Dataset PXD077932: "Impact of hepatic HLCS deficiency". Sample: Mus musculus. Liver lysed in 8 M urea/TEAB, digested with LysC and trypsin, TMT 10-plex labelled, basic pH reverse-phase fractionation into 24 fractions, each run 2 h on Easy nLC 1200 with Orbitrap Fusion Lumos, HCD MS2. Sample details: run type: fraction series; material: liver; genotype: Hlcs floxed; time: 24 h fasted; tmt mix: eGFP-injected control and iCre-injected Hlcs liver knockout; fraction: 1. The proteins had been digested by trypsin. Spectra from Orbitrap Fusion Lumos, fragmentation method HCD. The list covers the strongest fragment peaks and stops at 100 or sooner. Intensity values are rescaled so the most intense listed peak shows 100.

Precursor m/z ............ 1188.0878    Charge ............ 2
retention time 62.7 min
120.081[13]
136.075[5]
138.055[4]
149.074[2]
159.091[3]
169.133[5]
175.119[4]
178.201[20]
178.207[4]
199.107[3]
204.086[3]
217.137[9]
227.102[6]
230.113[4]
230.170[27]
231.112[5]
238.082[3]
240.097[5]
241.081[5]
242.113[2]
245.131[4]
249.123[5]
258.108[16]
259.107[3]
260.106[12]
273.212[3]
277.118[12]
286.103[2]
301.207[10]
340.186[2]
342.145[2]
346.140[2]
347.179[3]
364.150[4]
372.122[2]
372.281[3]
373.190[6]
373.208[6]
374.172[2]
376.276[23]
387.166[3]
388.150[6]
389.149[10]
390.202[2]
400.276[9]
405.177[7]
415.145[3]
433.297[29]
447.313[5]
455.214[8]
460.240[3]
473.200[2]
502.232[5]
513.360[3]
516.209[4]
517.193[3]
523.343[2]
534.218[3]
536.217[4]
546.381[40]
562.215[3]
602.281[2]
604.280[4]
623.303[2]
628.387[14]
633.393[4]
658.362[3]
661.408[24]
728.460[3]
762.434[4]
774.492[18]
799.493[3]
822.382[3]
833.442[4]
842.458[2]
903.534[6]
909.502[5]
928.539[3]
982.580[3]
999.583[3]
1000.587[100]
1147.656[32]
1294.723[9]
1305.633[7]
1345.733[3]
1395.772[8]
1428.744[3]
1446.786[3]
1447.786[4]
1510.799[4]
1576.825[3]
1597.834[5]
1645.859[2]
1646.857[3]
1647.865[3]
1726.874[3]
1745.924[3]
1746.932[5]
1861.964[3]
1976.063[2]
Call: IMQEFESDTFFPEIDLGK(+229.16)
Confidence: 0.99
Calculated monoisotopic mass: 2374.1606 Da
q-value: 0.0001
Taxon: Mus musculus
Observed mass: 2374.161 Da
Order not shown by the fragments: I1-M2
Peak annotations:
120.081 → F immonium
199.107 → internal PE-CO
217.137 → a2
227.102 → internal PE
230.113 → internal QE-CO
230.170 → tag ion
231.112 → internal TF-H2O
240.097 → internal QE-H2O
245.131 → b2
249.123 → internal TF
258.108 → internal QE
259.107 → internal EF-H2O
260.106 → internal MQ
277.118 → internal EF
340.186 → internal PEI
346.140 → internal FES-H2O
364.150 → internal FES
373.190 → b3
374.172 → internal FPE
376.276 → y1
387.166 → internal QEF-H2O
389.149 → internal MQE
405.177 → internal QEF
433.297 → y2
455.214 → internal PEID
502.232 → b4
534.218 → internal QEFE
536.217 → internal MQEF
546.381 → y3
661.408 → y4
774.492 → y5
903.534 → y6
982.580 → y7-H2O
1000.587 → y7
1147.656 → y8
1294.723 → y9
1395.772 → y10
1510.799 → y11
1597.834 → y12
1726.874 → y13